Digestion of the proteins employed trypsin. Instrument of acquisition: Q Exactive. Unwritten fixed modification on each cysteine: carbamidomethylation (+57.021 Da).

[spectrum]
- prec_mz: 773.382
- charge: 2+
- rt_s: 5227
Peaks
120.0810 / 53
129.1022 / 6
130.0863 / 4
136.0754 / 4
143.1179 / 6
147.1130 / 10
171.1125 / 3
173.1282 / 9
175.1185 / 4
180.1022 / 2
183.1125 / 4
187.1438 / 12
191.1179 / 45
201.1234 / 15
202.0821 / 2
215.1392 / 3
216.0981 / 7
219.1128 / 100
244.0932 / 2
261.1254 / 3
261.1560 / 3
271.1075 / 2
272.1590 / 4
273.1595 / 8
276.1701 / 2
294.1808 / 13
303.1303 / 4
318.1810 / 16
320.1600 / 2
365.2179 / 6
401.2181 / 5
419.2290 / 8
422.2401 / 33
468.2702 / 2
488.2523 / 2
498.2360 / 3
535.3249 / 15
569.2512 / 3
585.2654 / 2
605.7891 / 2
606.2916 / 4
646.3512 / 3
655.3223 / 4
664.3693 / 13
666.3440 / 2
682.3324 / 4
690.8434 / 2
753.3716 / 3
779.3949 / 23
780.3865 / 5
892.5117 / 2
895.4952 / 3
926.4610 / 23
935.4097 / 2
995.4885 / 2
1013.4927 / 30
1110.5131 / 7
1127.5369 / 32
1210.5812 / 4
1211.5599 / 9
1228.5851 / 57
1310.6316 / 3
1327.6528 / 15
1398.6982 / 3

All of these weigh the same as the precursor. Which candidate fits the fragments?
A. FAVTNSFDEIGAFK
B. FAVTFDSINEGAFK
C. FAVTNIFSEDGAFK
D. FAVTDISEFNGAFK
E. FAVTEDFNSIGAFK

Candidate A. Matched fragment ions of the b and y series: 16 for A, 12 for B, 13 for C, 11 for D and 12 for E.

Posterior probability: 99%
Peaks accounted for:
m/z 147.1130: y1+
m/z 294.1808: y2+
m/z 365.2179: y3+
m/z 422.2401: y4+
m/z 535.3249: y5+
m/z 664.3693: y6+
m/z 779.3949: y7+
m/z 926.4610: y8+
m/z 1013.4927: y9+
m/z 1127.5369: y10+
m/z 1228.5851: y11+
m/z 1327.6528: y12+
m/z 1398.6982: y13+
m/z 219.1128: b2+
m/z 318.1810: b3+
m/z 419.2290: b4+
m/z 129.1022: y1-H2O+
m/z 130.0863: y1-NH3+
m/z 276.1701: y2-H2O+
m/z 646.3512: y6-H2O+
m/z 995.4885: y9-H2O+
m/z 1110.5131: y10-NH3+
m/z 1210.5812: y11-H2O+
m/z 1211.5599: y11-NH3+
m/z 605.7891: y11-H2O++
m/z 1310.6316: y12-NH3+
m/z 655.3223: y12-H2O++
m/z 690.8434: y13-H2O++
m/z 401.2181: b4-H2O+
m/z 191.1179: a2+
m/z 143.1179: AV-CO internal
m/z 171.1125: AV internal
m/z 173.1282: VT-CO internal
m/z 183.1125: VT-H2O internal
m/z 201.1234: VT internal
m/z 202.0821: NS internal
m/z 216.0981: TN internal
m/z 272.1590: AVT internal
m/z 303.1303: TNS internal
m/z 120.0810: imm. F